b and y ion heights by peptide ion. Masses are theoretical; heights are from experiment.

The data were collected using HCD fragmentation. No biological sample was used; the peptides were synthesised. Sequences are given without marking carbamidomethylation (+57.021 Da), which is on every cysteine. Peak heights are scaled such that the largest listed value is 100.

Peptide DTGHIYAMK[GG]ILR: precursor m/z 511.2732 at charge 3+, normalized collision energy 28
1131.5251[3] "b9",
1121.6499[4] "y8",
1008.5659[8] "y7",
889.3873[31] "b8",
845.5026[14] "y6",
774.4655[24] "y5",
758.3468[73] "b7",
708.8926[8] "y11^2",
687.3097[29] "b6",
679.3503[3] "b11^2",
658.3688[38] "y10^2",
643.4250[67] "y4",
629.8581[14] "y9^2",
622.8082[5] "b10^2",
566.2662[20] "b9^2",
561.3286[3] "y8^2",
524.2463[24] "b5",
504.7866[6] "y7^2",
423.2549[11] "y6^2",
411.1623[17] "b4",
401.2871[100] "y3",
387.7364[42] "y5^2",
379.6770[9] "b7^2",
344.1585[3] "b6^2",
322.2161[30] "y4^2",
288.2030[49] "y2",
217.0819[10] "b2",
201.1472[1] "y3^2",
175.1190[31] "y1"

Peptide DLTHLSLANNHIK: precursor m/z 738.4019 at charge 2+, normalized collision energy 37
1247.6855[8] "y11",
1146.6378[11] "y10",
1079.5480[52] "b10",
1009.5789[75] "y9",
965.5051[19] "b9",
896.4948[100] "y8",
851.4622[27] "b8",
809.4628[19] "y7",
780.4250[11] "b7",
696.3787[31] "y6",
680.8884[5] "y12^2",
667.3409[26] "b6",
625.3416[19] "y5",
608.8071[13] "b11^2",
580.3090[40] "b5",
573.8226[22] "y10^2",
540.2776[5] "b10^2",
511.2987[13] "y4",
467.2249[86] "b4",
397.2558[22] "y3",
330.1660[8] "b3",
260.1969[19] "y2",
229.1183[32] "b2",
147.1128[17] "y1"

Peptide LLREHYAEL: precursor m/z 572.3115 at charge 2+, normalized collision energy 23
1012.5211[2] "b8",
917.4476[2] "y7",
883.4785[18] "b7",
812.4413[15] "b6",
649.3780[13] "b5",
632.3038[1] "y5",
515.7695[8] "y8^2",
512.3191[1] "b4",
506.7642[100] "b8^2",
495.2449[3] "y4",
459.2274[2] "y7^2",
442.2429[28] "b7^2",
406.7243[10] "b6^2",
332.1816[4] "y3",
261.1445[6] "y2",
132.1019[2] "y1"

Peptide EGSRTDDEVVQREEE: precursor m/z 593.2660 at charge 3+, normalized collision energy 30
1088.4855[3] "b10",
1017.4847[1] "y8",
989.4171[37] "b9",
890.3486[75] "b8",
888.4421[13] "y7",
824.8741[3] "y14^2",
815.8688[18] "b14^2",
796.3633[2] "y13^2",
789.3737[100] "y6",
761.3060[19] "b7",
751.3475[10] "b13^2",
690.3053[87] "y5",
686.8262[7] "b12^2",
646.2791[4] "b6",
624.2729[2] "y10^2",
562.2467[24] "y4",
495.2122[5] "b9^2",
445.6779[8] "b8^2",
444.7247[1] "y7^2",
430.2045[2] "b4",
395.1905[15] "y6^2",
381.1566[2] "b7^2",
345.6563[4] "y5^2",
277.1030[2] "y2",
187.0713[14] "b2",
148.0604[26] "y1"

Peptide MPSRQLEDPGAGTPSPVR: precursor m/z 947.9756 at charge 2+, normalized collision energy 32
1423.7175[1] "y14",
1295.6591[2] "y13",
1182.5750[3] "y12",
1053.5323[3] "y11",
957.4459[88] "b8",
938.5054[100] "y10",
842.4189[5] "b7",
841.4526[1] "y9",
833.9290[1] "y16^2",
713.3940[1] "y7",
555.3250[3] "y5",
472.2337[4] "b4",
371.2401[1] "y3",
175.1190[6] "y1"

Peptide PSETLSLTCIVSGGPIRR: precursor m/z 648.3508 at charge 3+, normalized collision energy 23
923.4962[100] "y17^2",
884.9667[2] "b17^2",
879.9802[93] "y16^2",
815.4589[64] "y15^2",
764.9351[51] "y14^2",
728.3825[4] "b7",
708.3930[93] "y13^2",
664.8770[21] "y12^2",
615.2985[5] "b6",
608.3350[20] "y11^2",
557.8111[4] "y10^2",
528.2664[15] "b5",
415.1823[15] "b4",
314.1347[20] "b3",
185.0921[31] "b2",
175.1190[3] "y1"

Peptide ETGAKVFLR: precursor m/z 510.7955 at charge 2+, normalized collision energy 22
846.4720[7] "b8",
790.4934[49] "y7",
733.4719[9] "y6",
662.4348[34] "y5",
586.3195[11] "b6",
534.3398[43] "y4",
446.2742[100] "y8^2",
435.2714[34] "y3",
395.7503[62] "y7^2",
359.1561[12] "b4",
288.2030[4] "y2",
288.1190[5] "b3",
231.0975[11] "b2",
175.1190[19] "y1"

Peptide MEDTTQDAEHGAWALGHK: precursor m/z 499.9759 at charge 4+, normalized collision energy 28
976.5112[7] "y9",
839.4523[19] "y8",
811.3895[11] "y15^2",
760.8657[45] "y14^2",
710.3419[35] "y13^2",
646.3126[100] "y12^2",
588.7991[30] "y11^2",
579.6044[2] "y16^3",
578.2126[6] "b5",
553.2805[10] "y10^2",
541.2621[5] "y15^3",
525.3143[23] "y5",
507.5795[12] "y14^3",
488.7592[25] "y9^2",
477.1650[13] "b4",
473.8970[2] "y13^3",
454.2773[28] "y4",
431.2108[2] "y12^3",
392.8685[2] "y11^3",
376.1173[13] "b3",
356.2005[2] "y6^2",
341.1932[30] "y3",
326.1752[3] "y9^3",
284.1717[6] "y2",
263.1608[4] "y5^2",
261.0904[34] "b2",
227.6423[7] "y4^2",
147.1128[10] "y1"

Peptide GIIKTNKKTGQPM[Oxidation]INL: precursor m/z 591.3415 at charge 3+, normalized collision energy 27
1169.7001[6] "b11",
820.9612[76] "b15^2",
801.4558[10] "y14^2",
763.9398[96] "b14^2",
744.9138[6] "y13^2",
707.3978[100] "b13^2",
680.8663[2] "y12^2",
633.8801[8] "b12^2",
627.3824[4] "b6",
603.3171[16] "y5",
585.3537[100] "b11^2",
521.3244[4] "b10^2",
513.3395[4] "b5",
492.8137[4] "b9^2",
442.2898[10] "b8^2",
412.2918[4] "b4",
359.2289[6] "y3",
284.1969[12] "b3",
246.1448[49] "y2",
171.1128[22] "b2",
132.1019[35] "y1"